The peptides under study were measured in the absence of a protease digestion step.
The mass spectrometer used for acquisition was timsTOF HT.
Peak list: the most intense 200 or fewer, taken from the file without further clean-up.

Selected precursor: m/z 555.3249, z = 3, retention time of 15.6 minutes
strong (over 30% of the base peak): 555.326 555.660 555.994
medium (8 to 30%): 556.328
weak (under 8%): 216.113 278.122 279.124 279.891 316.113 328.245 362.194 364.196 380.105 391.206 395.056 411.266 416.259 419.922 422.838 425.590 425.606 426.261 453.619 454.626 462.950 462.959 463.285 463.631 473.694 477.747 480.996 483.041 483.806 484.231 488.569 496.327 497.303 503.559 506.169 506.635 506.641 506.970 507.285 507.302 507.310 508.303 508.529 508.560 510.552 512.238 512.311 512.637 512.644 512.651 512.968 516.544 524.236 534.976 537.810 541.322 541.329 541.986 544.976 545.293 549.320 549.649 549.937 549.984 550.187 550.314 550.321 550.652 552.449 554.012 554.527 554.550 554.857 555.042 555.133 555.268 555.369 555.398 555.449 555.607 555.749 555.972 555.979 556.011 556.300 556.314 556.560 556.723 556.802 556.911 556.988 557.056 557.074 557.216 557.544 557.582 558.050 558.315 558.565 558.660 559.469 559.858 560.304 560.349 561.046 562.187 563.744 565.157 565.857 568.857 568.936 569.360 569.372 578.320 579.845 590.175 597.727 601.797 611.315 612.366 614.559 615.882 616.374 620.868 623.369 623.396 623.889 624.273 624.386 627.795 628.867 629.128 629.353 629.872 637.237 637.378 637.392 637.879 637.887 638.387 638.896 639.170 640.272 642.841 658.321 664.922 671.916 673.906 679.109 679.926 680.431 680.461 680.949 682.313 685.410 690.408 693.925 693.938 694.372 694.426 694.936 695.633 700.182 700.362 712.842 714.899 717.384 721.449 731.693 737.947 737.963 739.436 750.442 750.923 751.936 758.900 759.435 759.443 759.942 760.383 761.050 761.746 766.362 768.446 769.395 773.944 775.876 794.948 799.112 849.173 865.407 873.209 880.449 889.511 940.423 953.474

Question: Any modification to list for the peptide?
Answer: No.

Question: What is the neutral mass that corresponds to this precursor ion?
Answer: The m/z less the proton mass (1.00728), all multiplied by 3, is 1662.953 Da.

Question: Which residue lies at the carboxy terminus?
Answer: That is glutamine (Q).

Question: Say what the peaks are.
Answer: y_3 +LMQ (391.206) | y_7 (769.395) | b_4 (512.311) | b_8^2 (483.806) | b_10^2 +AV (568.857) | b_11^2 +H (637.378) | b_12^2 +L (693.925) | b_13^2 +M (759.443) | b_10-H2O^2 (559.858) | b_10-NH3^2 (560.349) | b_11-NH3^2 (628.867) | b_12-NH3^2 (685.410) | b_13-H2O^2 (750.442) | b_13-NH3^2 (750.923) | p-H2O^3 (549.320) | p^3 (555.326) | b_11^2 iso1 (637.879) | b_12^2 iso1 (694.426) | b_13^2 iso1 (759.942)

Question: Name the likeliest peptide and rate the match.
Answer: ERLIRRAAAVHLMQ
Est. probability: 95%

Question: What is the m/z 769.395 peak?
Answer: mz=769.395; ion=y_7; description=the last 7 residues (AAVHLMQ), charge 1+

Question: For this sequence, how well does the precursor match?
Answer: A theoretical m/z of 555.3227 puts the error at +3.9 ppm.

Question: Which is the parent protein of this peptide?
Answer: Tetratricopeptide repeat protein 38 (Ttc38, A3KMP2), residues 452 to 465.